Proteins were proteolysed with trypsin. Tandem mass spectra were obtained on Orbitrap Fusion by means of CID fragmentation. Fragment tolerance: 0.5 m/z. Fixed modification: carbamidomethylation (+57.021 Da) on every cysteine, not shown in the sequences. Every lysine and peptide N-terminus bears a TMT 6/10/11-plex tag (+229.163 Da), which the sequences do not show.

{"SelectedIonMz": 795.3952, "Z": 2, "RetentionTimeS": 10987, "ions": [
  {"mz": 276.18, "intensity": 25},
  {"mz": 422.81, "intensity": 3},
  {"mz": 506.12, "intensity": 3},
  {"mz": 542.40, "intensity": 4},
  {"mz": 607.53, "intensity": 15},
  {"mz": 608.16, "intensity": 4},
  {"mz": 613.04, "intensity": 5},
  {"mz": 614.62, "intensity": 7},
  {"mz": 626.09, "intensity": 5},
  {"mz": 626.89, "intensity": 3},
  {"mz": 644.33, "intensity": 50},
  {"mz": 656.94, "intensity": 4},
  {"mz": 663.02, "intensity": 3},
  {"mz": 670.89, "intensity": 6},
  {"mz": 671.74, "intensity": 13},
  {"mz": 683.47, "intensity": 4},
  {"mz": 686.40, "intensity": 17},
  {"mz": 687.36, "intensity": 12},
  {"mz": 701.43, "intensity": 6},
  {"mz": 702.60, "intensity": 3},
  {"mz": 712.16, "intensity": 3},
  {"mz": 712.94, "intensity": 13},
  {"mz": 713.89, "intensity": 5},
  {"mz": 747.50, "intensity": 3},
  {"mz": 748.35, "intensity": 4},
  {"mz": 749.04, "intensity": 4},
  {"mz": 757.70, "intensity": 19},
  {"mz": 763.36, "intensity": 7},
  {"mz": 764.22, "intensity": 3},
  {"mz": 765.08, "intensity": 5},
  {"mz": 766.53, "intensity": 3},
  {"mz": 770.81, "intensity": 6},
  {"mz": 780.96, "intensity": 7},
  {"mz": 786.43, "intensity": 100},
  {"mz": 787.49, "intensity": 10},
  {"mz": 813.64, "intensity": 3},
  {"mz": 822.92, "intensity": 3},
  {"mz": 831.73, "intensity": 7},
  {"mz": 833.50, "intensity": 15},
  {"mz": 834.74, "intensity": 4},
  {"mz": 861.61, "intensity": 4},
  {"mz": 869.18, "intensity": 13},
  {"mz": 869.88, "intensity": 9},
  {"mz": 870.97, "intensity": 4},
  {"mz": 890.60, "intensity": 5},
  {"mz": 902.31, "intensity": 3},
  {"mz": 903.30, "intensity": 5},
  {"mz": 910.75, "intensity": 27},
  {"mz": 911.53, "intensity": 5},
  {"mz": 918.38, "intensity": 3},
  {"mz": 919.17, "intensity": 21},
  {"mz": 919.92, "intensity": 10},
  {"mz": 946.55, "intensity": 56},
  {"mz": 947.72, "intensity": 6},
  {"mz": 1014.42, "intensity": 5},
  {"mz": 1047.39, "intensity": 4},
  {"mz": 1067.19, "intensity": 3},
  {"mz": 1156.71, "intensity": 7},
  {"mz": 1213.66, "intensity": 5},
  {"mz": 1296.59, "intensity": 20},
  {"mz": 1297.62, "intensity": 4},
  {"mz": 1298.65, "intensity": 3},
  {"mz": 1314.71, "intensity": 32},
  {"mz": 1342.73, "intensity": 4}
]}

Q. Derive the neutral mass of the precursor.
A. 1588.776 Da [(m/z − 1.00728) × 2].

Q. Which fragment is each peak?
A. y2 = 276.18; y6 = 644.33; parent-H2O²⁺ = 786.43; b5 = 833.50; b6 = 946.55; b6 13C = 947.72; b8 = 1156.71; b10 = 1314.71

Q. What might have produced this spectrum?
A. ES[Phospho]PPLLPLGTPC
ID confidence: 99%

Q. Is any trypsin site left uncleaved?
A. Count: 0.

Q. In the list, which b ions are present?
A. b5, b6, b8 and b10.

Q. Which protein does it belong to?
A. G-protein coupled receptor 37-like 1 (Gpr37l1, Q99JG2), residues 470 to 481.

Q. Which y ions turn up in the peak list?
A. y2 and y6.